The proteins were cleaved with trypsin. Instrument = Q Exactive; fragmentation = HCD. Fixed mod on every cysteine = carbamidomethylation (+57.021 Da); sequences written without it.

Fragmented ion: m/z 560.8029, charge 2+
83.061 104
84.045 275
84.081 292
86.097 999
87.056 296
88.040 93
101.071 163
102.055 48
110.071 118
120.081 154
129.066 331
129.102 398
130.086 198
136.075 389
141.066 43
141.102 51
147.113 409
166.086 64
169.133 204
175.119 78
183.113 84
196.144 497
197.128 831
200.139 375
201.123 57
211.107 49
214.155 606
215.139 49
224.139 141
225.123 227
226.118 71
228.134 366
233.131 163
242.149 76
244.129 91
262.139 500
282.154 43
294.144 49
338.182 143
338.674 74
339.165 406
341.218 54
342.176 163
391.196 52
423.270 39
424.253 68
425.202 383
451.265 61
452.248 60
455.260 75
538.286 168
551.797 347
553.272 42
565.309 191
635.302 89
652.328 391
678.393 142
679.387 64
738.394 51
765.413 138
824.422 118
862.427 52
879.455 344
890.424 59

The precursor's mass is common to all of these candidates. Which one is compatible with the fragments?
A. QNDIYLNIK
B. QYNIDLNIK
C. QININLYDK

Pick C, QININLYDK. b and y ions with a match: 1 for A, 1 for B and 8 for C.

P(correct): 99%
Annotated peaks:
imm(L/I): 86.097
a2: 214.155
y2: 262.139
y1: 147.113
b3-NH3: 339.165
y1-H2O: 129.102
y5: 652.328
imm(Y): 136.075
y3: 425.202
int(IN-CO): 200.139
int(IN): 228.134
prec-H2O++: 551.797
y7: 879.455
imm(N): 87.056
imm(K-NH3): 84.081
imm(Q-NH3): 84.045
b2-NH3: 225.123
y1-NH3: 130.086
b5-H2O: 565.309
y4: 538.286
a1: 101.071
int(NIN): 342.176
b3-H2O: 338.182
b6-H2O: 678.393
b2-H2O: 224.139
y6: 765.413
imm(D): 88.040
y2-H2O: 244.129
y5-NH3: 635.302
b2: 242.149
int(ININ): 455.260
b4-H2O: 451.265
b4-NH3: 452.248
int(INI): 341.218
int(NLY): 391.196
y7-NH3: 862.427